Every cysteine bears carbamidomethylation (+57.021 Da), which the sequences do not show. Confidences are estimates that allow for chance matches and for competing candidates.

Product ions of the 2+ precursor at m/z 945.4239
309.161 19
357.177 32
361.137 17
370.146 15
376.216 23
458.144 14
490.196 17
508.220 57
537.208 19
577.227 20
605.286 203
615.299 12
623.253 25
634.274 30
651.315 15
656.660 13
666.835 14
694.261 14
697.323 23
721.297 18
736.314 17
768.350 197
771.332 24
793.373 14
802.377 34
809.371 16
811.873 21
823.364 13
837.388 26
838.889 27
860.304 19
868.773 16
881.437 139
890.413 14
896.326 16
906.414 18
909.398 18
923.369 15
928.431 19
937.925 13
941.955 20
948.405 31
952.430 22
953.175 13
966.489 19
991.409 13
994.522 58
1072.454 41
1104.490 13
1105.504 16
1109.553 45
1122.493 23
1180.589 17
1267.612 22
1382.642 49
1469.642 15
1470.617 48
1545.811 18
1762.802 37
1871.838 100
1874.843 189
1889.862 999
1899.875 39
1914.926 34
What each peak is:
m/z 376.22: y_3 +TQK
m/z 605.29: y_6 +GGD
m/z 768.35: y_7 +Y
m/z 881.44: y_8 +I
m/z 994.52: y_9 +L
m/z 1109.55: y_10 +D
m/z 1180.59: y_11 +A
m/z 1267.61: y_12 +S
m/z 1382.64: y_13 +D
m/z 837.39: y_16(2+) +GSF
m/z 361.14: b_4
m/z 896.33: b_9
m/z 1122.49: b_11 +LI
m/z 490.20: b_5-H2O
m/z 991.41: b_10-H2O
m/z 1104.49: b_11-H2O
Best candidate: SEGSFDSADLIYGGDTQK, near certain
Chemical formula: C80H120N20O33
Calculated monoisotopic mass: 1888.8327 Da
Precursor error: +0.3 ppm
Share of listed intensity explained: 28%
Stretches of unproven order: S1-E2, G3-S4, G13-D15, T16-K18

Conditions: The sample comes from Flavobacterium johnsoniae. The digesting enzyme was trypsin. The mass spectrometer used for acquisition was timsTOF Pro.